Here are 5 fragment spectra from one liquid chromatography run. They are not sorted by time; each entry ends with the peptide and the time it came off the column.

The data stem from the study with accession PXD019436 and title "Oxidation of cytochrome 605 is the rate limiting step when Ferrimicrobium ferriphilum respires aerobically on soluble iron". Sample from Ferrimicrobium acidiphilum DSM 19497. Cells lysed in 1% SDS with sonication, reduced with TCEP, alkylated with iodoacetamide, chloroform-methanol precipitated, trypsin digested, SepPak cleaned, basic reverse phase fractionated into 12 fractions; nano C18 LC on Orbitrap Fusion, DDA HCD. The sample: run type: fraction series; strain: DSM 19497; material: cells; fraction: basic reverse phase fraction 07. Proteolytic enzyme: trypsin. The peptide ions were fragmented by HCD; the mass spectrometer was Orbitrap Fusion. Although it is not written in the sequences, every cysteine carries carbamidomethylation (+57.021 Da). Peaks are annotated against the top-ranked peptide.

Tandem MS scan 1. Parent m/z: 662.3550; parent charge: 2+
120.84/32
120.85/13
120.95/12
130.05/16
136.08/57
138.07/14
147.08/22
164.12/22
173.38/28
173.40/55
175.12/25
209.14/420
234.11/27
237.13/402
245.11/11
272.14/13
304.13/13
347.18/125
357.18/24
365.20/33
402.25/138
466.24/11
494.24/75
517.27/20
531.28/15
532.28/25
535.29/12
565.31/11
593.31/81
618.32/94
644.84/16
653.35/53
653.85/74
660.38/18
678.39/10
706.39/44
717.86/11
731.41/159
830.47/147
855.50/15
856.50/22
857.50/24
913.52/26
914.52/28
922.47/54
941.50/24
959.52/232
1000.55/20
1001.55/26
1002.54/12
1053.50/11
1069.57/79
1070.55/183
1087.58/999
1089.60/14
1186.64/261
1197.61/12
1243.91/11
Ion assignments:
1087.58 → y9
209.14 → a2
237.13 → b2
1186.64 → y10
959.52 → y8
1070.55 → y9-NH3
731.41 → y6
830.47 → y7
402.25 → y3
347.18 → b3-H2O
618.32 → y5
593.31 → b5
1069.57 → y9-H2O
494.24 → b4
653.85 → p-NH3++
922.47 → b8
653.35 → p-H2O++
706.39 → b6
365.20 → b3
175.12 → y1
941.50 → y8-H2O
357.18 → int(VQE)
517.27 → y4
272.14 → y2-NH3
535.29 → y9-H2O++
565.31 → a5
466.24 → a4
678.39 → a6
Best hit: HVQEVITDLNR (confidence 99%)
Retention time: 23.8 min

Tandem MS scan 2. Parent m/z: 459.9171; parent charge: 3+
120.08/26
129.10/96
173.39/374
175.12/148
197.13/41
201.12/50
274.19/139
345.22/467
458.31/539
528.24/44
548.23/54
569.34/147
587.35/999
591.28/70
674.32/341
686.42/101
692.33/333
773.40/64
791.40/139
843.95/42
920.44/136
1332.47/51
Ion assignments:
587.35 → y5
458.31 → y4
345.22 → y3
674.32 → b6-H2O
692.33 → b6
175.12 → y1
569.34 → y5-H2O
274.19 → y2
791.40 → b7
920.44 → b8
686.42 → y6
591.28 → b5
201.12 → int(TV)
120.08 → imm F
Best hit: AKFDETVELAVR (confidence 99%)
Retention time: 29.3 min

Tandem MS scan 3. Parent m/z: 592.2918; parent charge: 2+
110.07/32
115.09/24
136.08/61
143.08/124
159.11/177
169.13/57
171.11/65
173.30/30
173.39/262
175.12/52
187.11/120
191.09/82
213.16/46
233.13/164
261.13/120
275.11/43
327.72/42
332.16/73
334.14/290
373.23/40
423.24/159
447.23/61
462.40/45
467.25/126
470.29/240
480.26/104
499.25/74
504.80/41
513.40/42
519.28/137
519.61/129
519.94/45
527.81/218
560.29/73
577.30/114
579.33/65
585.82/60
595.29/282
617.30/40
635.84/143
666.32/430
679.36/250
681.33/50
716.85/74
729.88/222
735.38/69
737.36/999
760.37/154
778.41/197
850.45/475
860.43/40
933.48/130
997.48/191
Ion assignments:
737.36 → y7
850.45 → y8
666.32 → y6
334.14 → b3
595.29 → y5
997.48 → y9
159.11 → a2
233.13 → int(M(+15.99)I-CO)
423.24 → y3
933.48 → y9-CH4SO
467.25 → y9-CH4SO++
143.08 → int(AA)
187.11 → b2
261.13 → int(M(+15.99)I)
499.25 → y9++
560.29 → p-CH4SO++
447.23 → b4
175.12 → y1
115.09 → int(AA-CO)
Best hit: SVM(+15.99)IAAGDTFR (confidence 99%)
Retention time: 26.8 min

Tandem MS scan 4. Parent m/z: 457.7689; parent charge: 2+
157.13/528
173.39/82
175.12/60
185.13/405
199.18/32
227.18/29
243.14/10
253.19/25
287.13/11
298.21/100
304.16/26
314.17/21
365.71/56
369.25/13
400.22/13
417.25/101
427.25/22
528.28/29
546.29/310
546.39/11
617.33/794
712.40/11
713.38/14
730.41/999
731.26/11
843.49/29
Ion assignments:
730.41 → y6
617.33 → y5
157.13 → a2
185.13 → b2
546.29 → y4
417.25 → y3
298.21 → b3
175.12 → y1
365.71 → y6++
199.18 → int(LL-CO)
528.28 → y4-H2O
843.49 → y7
227.18 → int(LL)
304.16 → y2
314.17 → int(LAE)
713.38 → y6-NH3
369.25 → b4
400.22 → y3-NH3
712.40 → y6-H2O
287.13 → y2-NH3
243.14 → int(EL)
Best hit: ALLAELER (confidence 99%)
Retention time: 30.6 min

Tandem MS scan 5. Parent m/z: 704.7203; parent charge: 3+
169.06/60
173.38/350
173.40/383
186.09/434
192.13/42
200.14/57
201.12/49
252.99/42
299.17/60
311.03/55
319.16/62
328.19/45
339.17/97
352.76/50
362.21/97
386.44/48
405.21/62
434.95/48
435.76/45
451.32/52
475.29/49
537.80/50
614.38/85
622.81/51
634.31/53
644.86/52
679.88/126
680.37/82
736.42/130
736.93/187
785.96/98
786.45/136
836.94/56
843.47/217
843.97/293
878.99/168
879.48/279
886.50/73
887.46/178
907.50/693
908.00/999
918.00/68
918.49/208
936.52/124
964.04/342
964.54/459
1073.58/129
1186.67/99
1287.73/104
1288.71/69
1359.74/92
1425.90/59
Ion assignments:
908.00 → y17++ iso1
907.50 → y17++
964.54 → y18++ iso1
186.09 → b2
964.04 → y18++
843.97 → y15++ iso1
879.48 → y16++ iso1
843.47 → y15++
736.93 → y13++ iso1
878.99 → y16++
786.45 → y14++ iso1
736.42 → y13++
1073.58 → y9
679.88 → y12++
936.52 → y8
1287.73 → y11
1186.67 → y10
785.96 → y14++
339.17 → b4-NH3
362.21 → y3
680.37 → b14-H2O++
918.00 → b18-NH3++
169.06 → b2-NH3
299.17 → b3
475.29 → y4
328.19 → int(DVL)
Best hit: ANLGADVLATLHNSFLLTNK (confidence 99%)
Retention time: 43.8 min